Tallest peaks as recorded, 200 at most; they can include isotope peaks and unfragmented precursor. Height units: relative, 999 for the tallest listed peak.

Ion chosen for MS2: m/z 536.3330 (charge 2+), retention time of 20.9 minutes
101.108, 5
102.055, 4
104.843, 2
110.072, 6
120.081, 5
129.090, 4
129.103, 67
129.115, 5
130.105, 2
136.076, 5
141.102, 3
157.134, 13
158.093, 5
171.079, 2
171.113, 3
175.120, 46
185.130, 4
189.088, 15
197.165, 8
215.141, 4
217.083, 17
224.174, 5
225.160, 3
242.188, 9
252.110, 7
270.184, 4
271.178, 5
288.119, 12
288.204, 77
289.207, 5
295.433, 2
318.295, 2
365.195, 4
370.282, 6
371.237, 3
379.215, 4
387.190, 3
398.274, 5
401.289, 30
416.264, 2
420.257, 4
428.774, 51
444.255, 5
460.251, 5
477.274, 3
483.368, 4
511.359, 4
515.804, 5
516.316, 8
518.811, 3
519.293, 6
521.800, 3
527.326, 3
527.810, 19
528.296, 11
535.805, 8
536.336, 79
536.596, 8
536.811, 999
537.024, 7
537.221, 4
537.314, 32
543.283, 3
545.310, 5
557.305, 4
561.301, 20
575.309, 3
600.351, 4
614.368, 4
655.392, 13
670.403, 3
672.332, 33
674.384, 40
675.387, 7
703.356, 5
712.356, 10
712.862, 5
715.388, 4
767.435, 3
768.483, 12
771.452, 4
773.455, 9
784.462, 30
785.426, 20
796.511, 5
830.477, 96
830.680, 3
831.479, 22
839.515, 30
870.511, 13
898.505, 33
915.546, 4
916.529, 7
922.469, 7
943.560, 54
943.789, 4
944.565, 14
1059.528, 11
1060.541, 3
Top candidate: KLGVLTGDLR - 0.99
Theoretical neutral mass: 1070.6448 Da | Bonds covered: 8 of 9 | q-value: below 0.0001 | From protein: Response regulator (DVU_2580, Q728M3) | Order not shown by the fragments: G7-D8
Peak annotations:
- a1, 101.11
- imm(R), 129.12
- y1-NH3, 158.09
- int LG, 171.11
- y1, 175.12
- int LT, 215.14
- b2-H2O, 224.17
- b2-NH3, 225.16
- b2, 242.19
- int LGV, 270.18
- y2-NH3, 271.18
- y2, 288.20
- y2 13C, 289.21
- a4, 370.28
- int LTGD, 387.19
- b4, 398.27
- y4, 460.25
- a5, 483.37
- b5, 511.36
- prec-H2O++, 527.33
- y5-H2O, 543.28
- y5, 561.30
- y6, 674.38
- y6 13C, 675.39
- b8-NH3, 767.44
- y7, 773.46
- b8, 784.46
- y8, 830.48
- y8 13C, 831.48
- y9, 943.56
- y9 13C, 944.57
Probable second peptide in the scan: ALGGHIHTFEEGLAR, 3+, precursor 536.62. Ions: b2 185.13, y4 416.26, y5 545.31, y8 922.47, y9 1059.53

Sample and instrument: Species listed for the study: Nitratidesulfovibrio vulgaris str. Hildenborough and Methanococcus maripaludis S2. Sample conditions: material: whole cells; medium: CCMA medium, anaerobic, 37 °C; time: stationary phase. Digestion: trypsin. The peptide ions were fragmented by HCD; the mass spectrometer was Orbitrap Exploris 480.